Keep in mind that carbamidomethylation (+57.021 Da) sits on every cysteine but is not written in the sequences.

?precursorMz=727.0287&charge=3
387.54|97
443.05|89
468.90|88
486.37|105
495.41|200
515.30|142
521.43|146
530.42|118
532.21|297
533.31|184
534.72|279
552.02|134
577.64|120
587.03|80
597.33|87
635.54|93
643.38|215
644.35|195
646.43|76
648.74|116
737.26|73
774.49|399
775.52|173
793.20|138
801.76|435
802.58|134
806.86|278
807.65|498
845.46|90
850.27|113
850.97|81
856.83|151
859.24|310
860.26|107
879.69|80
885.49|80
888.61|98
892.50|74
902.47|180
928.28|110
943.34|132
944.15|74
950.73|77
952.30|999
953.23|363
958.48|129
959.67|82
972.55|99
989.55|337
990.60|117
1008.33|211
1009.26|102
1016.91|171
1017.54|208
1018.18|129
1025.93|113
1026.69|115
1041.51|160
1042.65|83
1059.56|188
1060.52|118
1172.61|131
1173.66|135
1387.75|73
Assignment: EFGEDERLTLSQIENRDK
Estimated confidence: 0.99
Modified residues: none; Chemical formula: C91H147N27O35; Theoretical neutral mass: 2178.0553 Da; Mass error: +4.1 ppm; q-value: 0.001; Residues the ladder does not order: G3-E4, R7-T9, I13-E14, N15-K18
Identified fragments: 952.30 is y16++; 801.76 is y13++; 774.49 is y6; 989.55 is y8; 859.24 is y14++; 532.21 is y4; 643.38 is y5-H2O; 495.41 is y8++; 902.47 is y7; 775.52 is y6 iso1; 515.30 is y4-NH3; 552.02 is y9++; 1172.61 is b10-H2O; 958.48 is b8-H2O; 530.42 is b9-H2O++; 990.60 is y8 iso1; 1025.93 is y17++; 972.55 is y8-NH3; 885.49 is y7-NH3; 587.03 is b10-H2O++; 950.73 is b16-H2O++; 737.26 is y12++; 1387.75 is b12-H2O

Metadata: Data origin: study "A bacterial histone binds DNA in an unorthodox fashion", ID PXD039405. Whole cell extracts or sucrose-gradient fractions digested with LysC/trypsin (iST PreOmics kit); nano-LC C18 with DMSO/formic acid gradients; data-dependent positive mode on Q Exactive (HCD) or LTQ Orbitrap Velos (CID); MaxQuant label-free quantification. Recorded for this sample: organism: Bdellovibrio bacteriovorus; material: cells; extract: sucrose gradient top fraction (soluble cytosolic proteins); method: LTQ Orbitrap Velos, CID, 120 min stepped gradient. Proteins were subjected to digestion with trypsin. Fragmented using CID. MS2 resolution: low (0.5 m/z tolerance).